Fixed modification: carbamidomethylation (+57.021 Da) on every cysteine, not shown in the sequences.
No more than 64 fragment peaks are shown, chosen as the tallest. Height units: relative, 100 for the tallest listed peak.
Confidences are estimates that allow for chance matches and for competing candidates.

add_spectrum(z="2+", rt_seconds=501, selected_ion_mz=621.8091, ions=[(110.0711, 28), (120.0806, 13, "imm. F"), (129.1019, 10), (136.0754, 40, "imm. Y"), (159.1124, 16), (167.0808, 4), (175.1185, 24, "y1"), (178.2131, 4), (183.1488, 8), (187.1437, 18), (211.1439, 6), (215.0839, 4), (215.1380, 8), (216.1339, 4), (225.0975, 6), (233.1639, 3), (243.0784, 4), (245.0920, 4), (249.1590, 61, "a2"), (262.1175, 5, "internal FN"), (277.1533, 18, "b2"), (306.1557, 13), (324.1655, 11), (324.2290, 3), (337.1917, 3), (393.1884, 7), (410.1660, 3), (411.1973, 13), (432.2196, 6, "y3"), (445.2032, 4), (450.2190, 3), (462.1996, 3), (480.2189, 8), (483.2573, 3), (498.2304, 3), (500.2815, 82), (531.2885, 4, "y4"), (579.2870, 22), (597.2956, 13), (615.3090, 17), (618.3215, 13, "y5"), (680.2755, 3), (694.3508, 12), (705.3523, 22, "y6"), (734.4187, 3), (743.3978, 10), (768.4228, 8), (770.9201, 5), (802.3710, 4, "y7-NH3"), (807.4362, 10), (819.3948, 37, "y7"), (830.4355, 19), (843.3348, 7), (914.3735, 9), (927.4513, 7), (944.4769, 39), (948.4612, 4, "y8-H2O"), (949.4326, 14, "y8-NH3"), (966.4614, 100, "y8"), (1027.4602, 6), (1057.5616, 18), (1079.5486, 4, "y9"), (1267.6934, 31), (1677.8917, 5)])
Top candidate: YIFNSSVQER - 0.99
Calculated monoisotopic mass: 1241.6041 Da; Matched intensity: 41%; Cleavages seen: 8 of 9; Observed mass: 1241.604 Da

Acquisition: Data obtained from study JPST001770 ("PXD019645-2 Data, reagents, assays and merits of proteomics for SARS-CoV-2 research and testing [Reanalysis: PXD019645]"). The proteins had been digested by trypsin. The instrument in this experiment was Orbitrap Fusion Lumos.